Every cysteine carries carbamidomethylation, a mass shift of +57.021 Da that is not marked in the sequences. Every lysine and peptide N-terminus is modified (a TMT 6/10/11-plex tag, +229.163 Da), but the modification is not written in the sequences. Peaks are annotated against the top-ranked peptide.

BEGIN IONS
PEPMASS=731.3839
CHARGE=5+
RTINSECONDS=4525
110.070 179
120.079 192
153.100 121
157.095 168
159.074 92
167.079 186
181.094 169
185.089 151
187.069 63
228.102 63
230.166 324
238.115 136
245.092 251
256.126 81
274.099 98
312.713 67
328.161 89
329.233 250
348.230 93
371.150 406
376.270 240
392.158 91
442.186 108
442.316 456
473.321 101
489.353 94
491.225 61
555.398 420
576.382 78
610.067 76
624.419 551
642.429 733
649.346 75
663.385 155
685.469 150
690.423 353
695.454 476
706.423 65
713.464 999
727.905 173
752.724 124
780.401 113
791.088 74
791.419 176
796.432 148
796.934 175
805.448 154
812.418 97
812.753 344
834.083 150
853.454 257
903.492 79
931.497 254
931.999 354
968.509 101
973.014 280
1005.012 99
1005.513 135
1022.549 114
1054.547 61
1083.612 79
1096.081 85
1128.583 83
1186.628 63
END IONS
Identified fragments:
m/z 713.46: b5
m/z 642.43: b4
m/z 624.42: b4-H2O
m/z 695.45: b5-H2O
m/z 442.32: b2
m/z 555.40: b3
m/z 371.15: internal-PSAD
m/z 932.00: y12++ isotope
m/z 690.42: y4
m/z 230.17: intact tag
m/z 973.01: y13-CH4SO++
m/z 853.45: y10++
m/z 931.50: y12++
m/z 245.09: internal-PM(ox)
m/z 329.23: b1
m/z 376.27: y1
m/z 120.08: immonium F
m/z 167.08: internal-PS-H2O
m/z 110.07: immonium H
m/z 796.93: y9++ isotope
m/z 727.91: y8++
m/z 157.10: internal-GV
m/z 663.39: y7++
m/z 805.45: y5
m/z 185.09: internal-PS
m/z 685.47: a5
m/z 796.43: y9++
m/z 238.12: internal-SAP-H2O
m/z 1005.51: y13++ isotope
m/z 1022.55: y14-CH4SO++
m/z 442.19: internal-PSADA
m/z 968.51: y6
m/z 1005.01: y13++
m/z 274.10: internal-SAD
m/z 489.35: y2
m/z 159.07: internal-SA
m/z 392.16: internal-PM(ox)F
m/z 256.13: internal-SAP
m/z 1083.61: b9
m/z 576.38: y3
m/z 187.07: internal-AD
m/z 491.23: internal-PM(ox)FV
m/z 1054.55: y14++
Proposed sequence: VIISAPSADAPM(ox)FVM(ox)GVNHEKYDNSLK
Conf.: firm
Mods: oxidation on M12 and oxidation on M15
Formula: C154[13C]12H265N36[15N]3O48S2
Calculated monoisotopic mass: 3651.9249 Da
Precursor mass error: -11.4 ppm
Explained intensity: 81%
Cleavages seen: 19 of 26
Residues whose order the peaks leave open: P6-D9, A10-F13, G16-V17

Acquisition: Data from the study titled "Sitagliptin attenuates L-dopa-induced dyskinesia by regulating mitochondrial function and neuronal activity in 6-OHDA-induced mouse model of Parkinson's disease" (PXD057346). Sample species: Mus musculus. Sample details: run type: fraction series; material: striatum; mixed conditions: vehicle + L-dopa and sitagliptin + L-dopa; fraction: fraction 11. enzyme=trypsin. Setup: Orbitrap Exploris 240, HCD.